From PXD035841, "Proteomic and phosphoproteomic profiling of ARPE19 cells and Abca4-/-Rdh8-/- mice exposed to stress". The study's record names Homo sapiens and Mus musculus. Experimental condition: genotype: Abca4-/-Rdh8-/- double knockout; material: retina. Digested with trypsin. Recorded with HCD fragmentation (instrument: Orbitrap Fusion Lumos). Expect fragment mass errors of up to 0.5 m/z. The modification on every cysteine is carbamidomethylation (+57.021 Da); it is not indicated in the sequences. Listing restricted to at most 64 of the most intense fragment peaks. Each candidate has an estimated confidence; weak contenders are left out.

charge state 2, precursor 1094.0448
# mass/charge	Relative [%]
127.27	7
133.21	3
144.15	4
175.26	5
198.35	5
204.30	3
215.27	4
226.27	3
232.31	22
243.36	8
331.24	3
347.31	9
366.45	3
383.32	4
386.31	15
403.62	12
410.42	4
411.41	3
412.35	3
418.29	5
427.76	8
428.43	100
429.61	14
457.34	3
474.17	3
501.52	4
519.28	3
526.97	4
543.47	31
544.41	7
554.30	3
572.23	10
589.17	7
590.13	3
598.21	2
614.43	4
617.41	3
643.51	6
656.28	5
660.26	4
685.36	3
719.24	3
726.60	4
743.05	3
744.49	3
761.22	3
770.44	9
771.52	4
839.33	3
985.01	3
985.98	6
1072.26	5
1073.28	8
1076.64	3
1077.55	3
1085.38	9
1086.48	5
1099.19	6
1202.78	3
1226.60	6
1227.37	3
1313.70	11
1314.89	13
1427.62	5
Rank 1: K[+43.0058]ACADATLSQITNNIDPVGR
Assignment confidence: 0.55
Other candidates: [+43.0058]-KACADATLSQITNNIDPVGR - 0.35
Neutral mass: 2186.075 Da
Ions assigned, assuming the first: 144.15 is a1, 175.26 is y1, 226.27 is b2-NH3, 232.31 is y2, 243.36 is b2, 331.24 is y3, 386.31 is b3-NH3, 403.62 is b3, 410.42 is y4-H2O, 428.43 is y4, 429.61 is y4 13C, 457.34 is b4-NH3, 474.17 is b4, 543.47 is y5, 544.41 is y5 13C, 572.23 is b5-NH3, 643.51 is b6-NH3, 660.26 is b6, 744.49 is b7-NH3, 770.44 is y7, 771.52 is y7 13C, 1085.38 is prec-H2O 2+, 1202.78 is b11, 1313.70 is y12